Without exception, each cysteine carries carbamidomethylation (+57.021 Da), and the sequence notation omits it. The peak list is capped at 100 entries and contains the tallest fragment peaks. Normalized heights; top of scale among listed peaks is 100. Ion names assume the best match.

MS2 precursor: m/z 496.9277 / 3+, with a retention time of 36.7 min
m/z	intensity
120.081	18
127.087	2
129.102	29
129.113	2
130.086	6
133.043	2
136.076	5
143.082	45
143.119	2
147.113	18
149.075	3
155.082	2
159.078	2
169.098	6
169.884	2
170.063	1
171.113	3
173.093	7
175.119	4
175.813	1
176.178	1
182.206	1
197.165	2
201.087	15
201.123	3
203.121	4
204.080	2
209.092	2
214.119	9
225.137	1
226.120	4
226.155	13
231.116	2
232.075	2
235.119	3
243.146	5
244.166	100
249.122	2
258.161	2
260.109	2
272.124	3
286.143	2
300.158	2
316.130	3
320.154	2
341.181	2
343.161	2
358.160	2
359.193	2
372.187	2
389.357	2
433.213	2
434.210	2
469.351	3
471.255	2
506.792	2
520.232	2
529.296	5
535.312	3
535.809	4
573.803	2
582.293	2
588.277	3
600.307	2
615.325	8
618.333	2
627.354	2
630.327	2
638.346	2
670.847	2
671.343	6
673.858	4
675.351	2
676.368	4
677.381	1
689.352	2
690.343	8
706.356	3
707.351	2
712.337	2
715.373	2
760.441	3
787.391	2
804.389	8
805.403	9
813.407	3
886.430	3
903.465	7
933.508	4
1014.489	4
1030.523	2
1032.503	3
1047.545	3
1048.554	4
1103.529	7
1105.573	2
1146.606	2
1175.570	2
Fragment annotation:
147.113,y1+
244.166,y2+
359.193,y3+
529.296,y5+
676.368,y6+
805.403,y7+
933.508,y8+
1047.545,y9+
1146.606,y10+
573.803,y10++
673.858,y12++
143.082,b2+
214.119,b3+
343.161,b4+
813.407,b8+
129.102,y1-H2O+
130.086,y1-NH3+
226.155,y2-H2O+
341.181,y3-H2O+
787.391,y7-H2O+
1030.523,y9-NH3+
143.119,GL-CO internal
171.113,GL internal
173.093,AE-CO internal
201.087,AE internal
243.146,NK internal
272.124,AAE internal
300.158,AEV internal
372.187,NKE internal
471.255,EVNK internal
120.081,Imm-F
1048.554,y9+ M+1
Best candidate: AAAEVNKEFGLDPK
Estimated confidence: 0.99
Other candidates: none found
Modifications: none; Cleavages seen: 11 of 13; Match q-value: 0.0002; Measured neutral mass: 1487.761 Da; Stretches of unproven order: G10-L11

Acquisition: Proteolytic enzyme: trypsin. MS/MS acquired on Q Exactive HF.